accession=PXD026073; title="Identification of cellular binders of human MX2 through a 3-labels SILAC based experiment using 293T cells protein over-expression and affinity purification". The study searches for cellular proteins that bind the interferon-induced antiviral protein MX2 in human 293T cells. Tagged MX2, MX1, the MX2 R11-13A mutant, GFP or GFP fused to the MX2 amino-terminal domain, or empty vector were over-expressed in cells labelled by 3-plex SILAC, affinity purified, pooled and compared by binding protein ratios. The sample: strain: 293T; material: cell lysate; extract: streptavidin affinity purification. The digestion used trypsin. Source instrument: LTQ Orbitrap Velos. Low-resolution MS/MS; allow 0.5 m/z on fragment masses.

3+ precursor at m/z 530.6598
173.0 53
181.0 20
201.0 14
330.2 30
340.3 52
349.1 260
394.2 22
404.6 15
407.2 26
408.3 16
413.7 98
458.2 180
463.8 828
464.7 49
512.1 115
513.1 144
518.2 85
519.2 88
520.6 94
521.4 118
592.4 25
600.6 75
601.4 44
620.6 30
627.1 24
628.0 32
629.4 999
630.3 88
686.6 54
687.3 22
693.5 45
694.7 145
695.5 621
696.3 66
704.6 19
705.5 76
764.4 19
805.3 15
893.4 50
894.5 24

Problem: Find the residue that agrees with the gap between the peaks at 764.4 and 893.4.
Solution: Subtraction gives 129.0, which matches the residue mass of glutamate (E) (129.0).

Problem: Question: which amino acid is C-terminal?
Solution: Arginine, written R.

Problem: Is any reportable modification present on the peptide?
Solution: Reportable modification: yes; a SILAC label on K3, a SILAC label on K5, a heavy SILAC label on R10 and a heavy SILAC label on R13.

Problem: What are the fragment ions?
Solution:
181.0 y1 +R[+6.0201]
407.2 y3 +PE
349.1 y5^2 +QR[+6.0201]
413.7 y6^2 +E
629.4 y10^2
695.5 y11^2 +K[+4.0251]
463.8 y11^3
201.0 b2 +SI
764.4 b7
893.4 b8 +E
705.5 b12^2
686.6 y11-18^2
458.2 y11-18^3
173.0 a2
894.5 b8 isotope

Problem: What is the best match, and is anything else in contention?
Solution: SIK[+4.0251]GK[+4.0251]LEEQR[+6.0201]PER[+6.0201] (confidence 99%)

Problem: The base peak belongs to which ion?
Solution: The peak at m/z 629.4 is assigned to y10^2, which represents the last 10 residues (GKLEEQRPER), charge 2+.